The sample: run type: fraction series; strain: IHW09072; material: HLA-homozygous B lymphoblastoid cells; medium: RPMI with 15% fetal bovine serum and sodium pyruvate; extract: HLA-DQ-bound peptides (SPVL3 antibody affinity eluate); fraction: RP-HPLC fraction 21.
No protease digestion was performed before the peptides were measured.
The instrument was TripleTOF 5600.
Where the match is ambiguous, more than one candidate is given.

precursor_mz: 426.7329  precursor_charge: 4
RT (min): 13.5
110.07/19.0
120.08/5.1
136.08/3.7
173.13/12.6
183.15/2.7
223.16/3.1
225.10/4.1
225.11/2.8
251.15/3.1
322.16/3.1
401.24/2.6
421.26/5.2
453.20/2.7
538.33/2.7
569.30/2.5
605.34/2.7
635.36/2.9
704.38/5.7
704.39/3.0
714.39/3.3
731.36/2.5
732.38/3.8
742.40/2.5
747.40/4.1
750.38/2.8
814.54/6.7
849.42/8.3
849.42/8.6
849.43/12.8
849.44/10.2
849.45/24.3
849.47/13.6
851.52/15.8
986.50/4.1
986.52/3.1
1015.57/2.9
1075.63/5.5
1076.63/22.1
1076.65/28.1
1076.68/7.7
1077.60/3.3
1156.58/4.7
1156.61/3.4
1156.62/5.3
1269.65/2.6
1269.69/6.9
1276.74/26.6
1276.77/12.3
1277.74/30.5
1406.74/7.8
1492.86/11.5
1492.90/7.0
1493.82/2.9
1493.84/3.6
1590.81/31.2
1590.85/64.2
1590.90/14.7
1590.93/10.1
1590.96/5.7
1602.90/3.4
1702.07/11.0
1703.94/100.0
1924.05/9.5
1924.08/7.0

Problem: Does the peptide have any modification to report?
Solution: The answer is no.

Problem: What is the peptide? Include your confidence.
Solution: LPSHLGLHPERVSYV
Confidence: 99%
Close rivals: none

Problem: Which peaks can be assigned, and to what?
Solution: 1590.85 [y14], 849.45 [y7], 110.07 [imm H], 1406.74 [y12], 1269.69 [y11], 421.26 [internal-HLGL], 747.40 [y13++], 986.50 [y8], 136.08 [imm Y], 1156.61 [y10], 635.36 [y11++], 605.34 [b6], 183.15 [a2]